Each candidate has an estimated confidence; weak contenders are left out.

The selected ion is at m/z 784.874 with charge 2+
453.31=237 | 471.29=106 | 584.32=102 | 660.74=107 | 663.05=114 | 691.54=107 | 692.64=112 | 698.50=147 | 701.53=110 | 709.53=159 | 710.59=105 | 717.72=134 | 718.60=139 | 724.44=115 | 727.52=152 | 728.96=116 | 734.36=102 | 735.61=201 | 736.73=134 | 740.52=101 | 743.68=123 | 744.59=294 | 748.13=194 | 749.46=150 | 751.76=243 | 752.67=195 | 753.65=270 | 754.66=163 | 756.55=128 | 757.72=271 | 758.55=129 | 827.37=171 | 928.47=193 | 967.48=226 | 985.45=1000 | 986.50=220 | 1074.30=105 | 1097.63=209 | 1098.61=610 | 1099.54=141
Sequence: EEVILGTEYAGEMK (highly likely, 90%)
PTMs: none; Monoisotopic mass: 1567.7440 Da; Intensity explained: 43%; Cleavages seen: 5 of 13; Observed mass: 1567.733 Da
Peak identities: y6 = 698.50 | y7 = 827.37 | y8 = 928.47 | y9 = 985.45 | y10 = 1098.61 | b4 = 471.29 | b5 = 584.32 | y9-H2O = 967.48 | b4-H2O = 453.31 | b7-H2O = 724.44 | y9 iso1 = 986.50 | y10 iso1 = 1099.54

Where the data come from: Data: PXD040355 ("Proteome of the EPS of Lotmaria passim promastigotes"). Recorded for this sample: organism: Lotmaria passim; material: extracellular polymeric substances with extracellular vesicles from promastigotes; time: late-log phase; extract: 100,000 x g ultracentrifugation pellet, in-gel trypsin digest. Enzyme: trypsin. Fragment spectra were generated by CID and measured on LTQ Orbitrap Velos. Fragment tolerance: 0.5 m/z.